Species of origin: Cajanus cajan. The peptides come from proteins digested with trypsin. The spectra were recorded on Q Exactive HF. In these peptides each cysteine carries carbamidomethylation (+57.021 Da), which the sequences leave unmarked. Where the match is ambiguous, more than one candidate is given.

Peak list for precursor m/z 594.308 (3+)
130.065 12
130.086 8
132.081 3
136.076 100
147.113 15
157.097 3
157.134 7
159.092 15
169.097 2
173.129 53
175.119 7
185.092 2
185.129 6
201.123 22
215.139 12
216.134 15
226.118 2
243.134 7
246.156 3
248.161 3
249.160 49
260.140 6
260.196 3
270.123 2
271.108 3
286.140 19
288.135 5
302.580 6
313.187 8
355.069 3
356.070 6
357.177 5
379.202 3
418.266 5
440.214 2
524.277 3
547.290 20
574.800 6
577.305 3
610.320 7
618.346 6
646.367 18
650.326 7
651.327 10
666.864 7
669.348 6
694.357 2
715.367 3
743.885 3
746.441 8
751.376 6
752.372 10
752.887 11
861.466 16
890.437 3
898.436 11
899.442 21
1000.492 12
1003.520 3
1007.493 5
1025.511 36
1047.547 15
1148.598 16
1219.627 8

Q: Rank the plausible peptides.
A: YLGDLATWDKAESALK [99%]

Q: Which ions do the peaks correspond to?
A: y1-NH3 130.086, immonium Y 136.076, y1 147.113, internal-LA-CO 157.134, immonium W 159.092, internal-LA 185.129, y4-NH3^2 201.123, a2 249.160, internal-TW-CO 260.140, y2 260.196, internal-TW-H2O 270.123, internal-LGD 286.140, internal-TW 288.135, internal-GDLA 357.177, y4 418.266, y9^2 524.277, y10^2 574.800, y11^2 610.320, y6 618.346, y12^2 666.864, y13-H2O^2 715.367, y14-H2O^2 743.885, y7 746.441, y14^2 752.887, y8 861.466, y9 1047.547, y10 1148.598, y11 1219.627

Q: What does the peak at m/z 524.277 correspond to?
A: m/z 524.277 is due to y9^2, that is, the last 9 residues (WDKAESALK), charge 2+.

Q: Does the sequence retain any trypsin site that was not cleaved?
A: Missed cleavages: 1; C-terminal to K10.